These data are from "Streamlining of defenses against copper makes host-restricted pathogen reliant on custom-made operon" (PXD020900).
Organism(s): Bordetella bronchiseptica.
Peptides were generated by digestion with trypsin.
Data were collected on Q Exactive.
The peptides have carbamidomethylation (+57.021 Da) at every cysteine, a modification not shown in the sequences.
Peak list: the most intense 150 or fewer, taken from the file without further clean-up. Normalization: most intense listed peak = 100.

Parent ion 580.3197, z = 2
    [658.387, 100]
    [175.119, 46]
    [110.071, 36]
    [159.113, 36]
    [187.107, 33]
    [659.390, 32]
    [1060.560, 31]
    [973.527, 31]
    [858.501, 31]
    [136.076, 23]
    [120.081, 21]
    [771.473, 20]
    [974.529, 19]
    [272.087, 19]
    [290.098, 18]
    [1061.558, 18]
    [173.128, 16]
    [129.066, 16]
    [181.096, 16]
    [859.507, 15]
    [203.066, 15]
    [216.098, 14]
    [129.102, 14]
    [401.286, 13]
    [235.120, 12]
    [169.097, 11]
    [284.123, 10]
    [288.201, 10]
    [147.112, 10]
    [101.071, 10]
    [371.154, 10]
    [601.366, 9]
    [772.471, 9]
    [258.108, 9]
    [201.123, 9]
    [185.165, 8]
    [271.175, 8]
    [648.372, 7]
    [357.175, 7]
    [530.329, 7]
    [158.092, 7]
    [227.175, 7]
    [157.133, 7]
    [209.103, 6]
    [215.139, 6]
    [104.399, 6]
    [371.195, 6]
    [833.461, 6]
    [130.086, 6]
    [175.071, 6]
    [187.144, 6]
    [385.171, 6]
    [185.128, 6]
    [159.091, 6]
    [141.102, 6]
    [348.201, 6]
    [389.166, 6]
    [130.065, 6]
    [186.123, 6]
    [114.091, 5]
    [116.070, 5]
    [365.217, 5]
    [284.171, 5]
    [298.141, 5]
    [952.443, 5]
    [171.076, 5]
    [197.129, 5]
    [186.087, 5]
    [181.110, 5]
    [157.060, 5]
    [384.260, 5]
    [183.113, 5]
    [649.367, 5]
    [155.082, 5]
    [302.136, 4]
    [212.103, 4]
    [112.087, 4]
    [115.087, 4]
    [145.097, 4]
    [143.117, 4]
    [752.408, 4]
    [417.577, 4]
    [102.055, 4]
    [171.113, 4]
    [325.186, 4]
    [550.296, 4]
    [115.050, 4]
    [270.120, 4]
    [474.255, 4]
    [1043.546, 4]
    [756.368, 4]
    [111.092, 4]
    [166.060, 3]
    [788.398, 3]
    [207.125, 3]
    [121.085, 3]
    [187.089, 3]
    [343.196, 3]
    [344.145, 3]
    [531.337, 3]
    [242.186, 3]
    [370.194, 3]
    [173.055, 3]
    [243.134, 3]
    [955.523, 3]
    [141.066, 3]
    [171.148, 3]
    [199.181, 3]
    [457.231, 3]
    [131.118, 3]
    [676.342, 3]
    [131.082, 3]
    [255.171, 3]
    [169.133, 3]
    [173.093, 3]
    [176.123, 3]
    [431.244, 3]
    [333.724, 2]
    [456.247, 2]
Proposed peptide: VSDSLGAEILR [99%]
Mods: none; Precursor error: +0.3 ppm; Intensity explained: 62%; Backbone bonds with an ion: 10 of 10; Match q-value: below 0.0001; Species: Bordetella bronchiseptica; Precursor neutral mass: 1158.625 Da; Order taken from the database: none
Peak assignments:
m/z 101.07: GA-CO internal
m/z 102.06: imm E
m/z 112.09: imm R-NH3
m/z 129.07: GA internal
m/z 143.12: LG-CO internal
m/z 158.09: y1-NH3
m/z 159.11: a2
m/z 169.10: b2-H2O
m/z 171.11: LG internal
m/z 173.13: SL-CO internal
m/z 175.07: SD-CO internal
m/z 175.12: y1
m/z 176.12: y1 isotope
m/z 183.11: SL-H2O internal
m/z 187.11: b2
m/z 199.18: IL-CO internal
m/z 201.12: SL internal
m/z 203.07: SD internal
m/z 215.14: EI-CO internal
m/z 227.18: IL internal
m/z 243.13: EI internal
m/z 258.11: GAE internal
m/z 271.18: y2-NH3
m/z 272.09: SDS-H2O internal
m/z 284.12: b3-H2O
m/z 288.20: y2
m/z 290.10: SDS internal
m/z 302.14: b3
m/z 371.15: b4-H2O
m/z 371.20: LGAE internal
m/z 384.26: y3-NH3
m/z 389.17: b4
m/z 401.29: y3
m/z 530.33: y4
m/z 531.34: y4 isotope
m/z 601.37: y5
m/z 658.39: y6
m/z 659.39: y6 isotope
m/z 771.47: y7
m/z 772.47: y7 isotope
m/z 858.50: y8
m/z 859.51: y8 isotope
m/z 955.52: y9-H2O
m/z 973.53: y9
m/z 974.53: y9 isotope
m/z 1060.56: y10
m/z 1061.56: y10 isotope